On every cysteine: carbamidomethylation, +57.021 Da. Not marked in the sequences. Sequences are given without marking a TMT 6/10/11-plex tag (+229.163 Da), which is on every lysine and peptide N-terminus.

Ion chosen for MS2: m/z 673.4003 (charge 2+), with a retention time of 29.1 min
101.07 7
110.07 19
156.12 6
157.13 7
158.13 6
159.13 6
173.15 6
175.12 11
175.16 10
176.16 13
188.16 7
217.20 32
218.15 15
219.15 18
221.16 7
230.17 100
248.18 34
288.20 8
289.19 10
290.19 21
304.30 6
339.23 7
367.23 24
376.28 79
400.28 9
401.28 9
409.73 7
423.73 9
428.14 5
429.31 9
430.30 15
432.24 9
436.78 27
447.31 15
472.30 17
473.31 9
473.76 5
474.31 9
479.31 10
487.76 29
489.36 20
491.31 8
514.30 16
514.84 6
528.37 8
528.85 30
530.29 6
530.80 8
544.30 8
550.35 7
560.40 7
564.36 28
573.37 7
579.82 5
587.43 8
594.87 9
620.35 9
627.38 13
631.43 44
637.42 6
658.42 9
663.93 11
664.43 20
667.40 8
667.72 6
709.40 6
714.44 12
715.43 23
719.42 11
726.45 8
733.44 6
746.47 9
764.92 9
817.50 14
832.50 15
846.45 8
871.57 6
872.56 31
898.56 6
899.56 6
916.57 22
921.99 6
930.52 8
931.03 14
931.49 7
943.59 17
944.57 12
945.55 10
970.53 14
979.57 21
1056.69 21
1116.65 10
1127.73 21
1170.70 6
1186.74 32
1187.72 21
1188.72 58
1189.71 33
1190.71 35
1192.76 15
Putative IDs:
1. HFLVEDK	99%
Modified residues: only the fixed ones; Calculated monoisotopic mass: 1344.7807 Da; Explained intensity: 23%; Cleavages seen: 6 of 6; Protein: SEC24 homolog C, COPII coat complex component (Sec24c, A0A0G2K626); Location: 1088-1094; Protein's organism: Rattus norvegicus; Neutral mass: 1344.786 Da; Residues the ladder does not order: none
Assigned peaks: {"imm(H)": 110.07, "intact tag": 230.17, "a1": 339.23, "b1": 367.23, "y1": 376.28, "y2": 491.31, "b2": 514.30, "y3": 620.35, "b3": 627.38, "y4": 719.42, "b4": 726.45, "y5": 832.50, "b6": 970.53, "y6": 979.57}

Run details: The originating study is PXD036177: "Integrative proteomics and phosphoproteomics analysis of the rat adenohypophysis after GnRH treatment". Organism of origin: Rattus norvegicus. Conditions of this sample: material: adenohypophysis; multiplexed conditions: negative control and GnRH (gonadorelin) treated. The proteins had been digested by trypsin. The spectra come from Q Exactive HF, and fragmentation was by HCD.